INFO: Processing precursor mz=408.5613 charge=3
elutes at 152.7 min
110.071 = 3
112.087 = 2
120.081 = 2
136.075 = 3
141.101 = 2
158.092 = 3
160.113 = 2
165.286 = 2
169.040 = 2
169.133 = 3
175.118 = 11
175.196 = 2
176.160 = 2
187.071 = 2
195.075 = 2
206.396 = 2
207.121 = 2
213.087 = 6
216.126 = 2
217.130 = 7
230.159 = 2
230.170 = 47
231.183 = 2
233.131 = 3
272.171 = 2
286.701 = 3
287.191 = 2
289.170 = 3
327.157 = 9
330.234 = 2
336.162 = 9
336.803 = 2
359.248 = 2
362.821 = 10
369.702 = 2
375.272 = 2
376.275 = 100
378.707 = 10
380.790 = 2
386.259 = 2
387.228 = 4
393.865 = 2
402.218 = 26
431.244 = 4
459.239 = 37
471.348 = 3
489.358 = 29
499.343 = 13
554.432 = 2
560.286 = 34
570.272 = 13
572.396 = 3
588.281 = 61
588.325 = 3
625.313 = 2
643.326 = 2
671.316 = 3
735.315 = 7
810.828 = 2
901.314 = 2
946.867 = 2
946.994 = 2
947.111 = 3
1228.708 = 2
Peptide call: (tmt)-GDGEM(ox)IK(tmt)
Conf.: almost certain, 99%
Other possibilities: nothing close
Modified residues: a TMT 6/10/11-plex tag on the N-terminus, oxidation on M5 and a TMT 6/10/11-plex tag on K7 | Elemental formula: C46[13C]8H92N10[15N]2O17S | Theoretical neutral mass: 1222.6633 Da | Intensity explained: 70% | Bonds covered: 6 of 6 | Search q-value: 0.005 | Protein match: Parkin-co-regulated gene product (PACRG, B1B601) | Position in protein: 85-91 | Organism: Chlamydomonas reinhardtii
Labelled peaks: 376.275 (y_1) | 489.358 (y_2) | 287.191 (b_1) | 402.218 (b_2) | 459.239 (b_3) | 588.281 (b_4) | 735.315 (b_5) | 359.248 (y_1-17) | 471.348 (y_2-18) | 572.396 (y_3-64) | 570.272 (b_4-18) | 671.316 (b_5-64) | 431.244 (a_3) | 560.286 (a_4) | 387.228 (p-64^3+) | 187.071 (internal GE) | 230.170 (tag ion)

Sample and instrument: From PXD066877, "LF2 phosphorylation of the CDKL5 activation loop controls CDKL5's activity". The analysed material came from Chlamydomonas reinhardtii. Conditions of this sample: method: TMT 6-plex, Q Exactive Plus. The proteins were cleaved with trypsin. Peptide fragmentation: HCD.